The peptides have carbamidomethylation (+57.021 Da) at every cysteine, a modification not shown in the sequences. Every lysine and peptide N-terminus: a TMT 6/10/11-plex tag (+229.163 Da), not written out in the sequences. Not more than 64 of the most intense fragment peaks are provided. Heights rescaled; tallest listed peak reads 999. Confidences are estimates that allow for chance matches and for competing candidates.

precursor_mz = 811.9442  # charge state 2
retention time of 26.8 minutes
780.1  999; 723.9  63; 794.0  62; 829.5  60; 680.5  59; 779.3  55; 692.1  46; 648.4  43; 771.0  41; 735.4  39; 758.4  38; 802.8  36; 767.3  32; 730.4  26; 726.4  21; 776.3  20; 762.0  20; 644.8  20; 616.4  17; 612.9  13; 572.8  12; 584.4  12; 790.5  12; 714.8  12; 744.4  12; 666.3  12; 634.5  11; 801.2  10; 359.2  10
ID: ELKPM[Oxidation]ASGASSA
Estimated confidence: confident
Modifications: oxidation on M5
Chemical formula: C63[13C]8H121N15[15N]2O23S
Calculated mass: 1621.8751 Da
Mass error: -0.8 ppm
Explained intensity: 4%
Bond coverage: 1 of 11
Observed mass: 1621.874 Da
Order taken from the database: E1-K3, P4-A12
Fragment assignments: 829.5: b3, 776.3: y9-H2O

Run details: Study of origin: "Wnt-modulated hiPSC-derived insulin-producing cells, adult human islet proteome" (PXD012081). The sample was prepared from Homo sapiens. Digest: trypsin. Acquired on Orbitrap Fusion with CID. Fragment m/z values are accurate only to about 0.5.